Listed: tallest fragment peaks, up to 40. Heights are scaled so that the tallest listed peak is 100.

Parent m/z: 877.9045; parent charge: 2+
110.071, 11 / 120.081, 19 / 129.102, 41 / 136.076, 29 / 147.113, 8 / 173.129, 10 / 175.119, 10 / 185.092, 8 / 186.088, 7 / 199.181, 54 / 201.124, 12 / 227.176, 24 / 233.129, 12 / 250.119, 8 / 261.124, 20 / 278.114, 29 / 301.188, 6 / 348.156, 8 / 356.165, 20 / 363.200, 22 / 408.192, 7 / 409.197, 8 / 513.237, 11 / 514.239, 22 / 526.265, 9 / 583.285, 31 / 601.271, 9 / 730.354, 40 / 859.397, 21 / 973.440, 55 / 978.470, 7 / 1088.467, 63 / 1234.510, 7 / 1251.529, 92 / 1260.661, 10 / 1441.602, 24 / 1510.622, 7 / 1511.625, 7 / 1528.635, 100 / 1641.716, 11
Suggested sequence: none found
Measured neutral mass: 1753.794 Da

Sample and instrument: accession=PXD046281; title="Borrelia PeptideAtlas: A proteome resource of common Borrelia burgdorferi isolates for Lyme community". This one is from Borreliella burgdorferi. Recorded for this sample: run type: fraction series; strain: B31-5A4; extract: total proteome, high pH reversed-phase fractionation; fraction: fraction 4.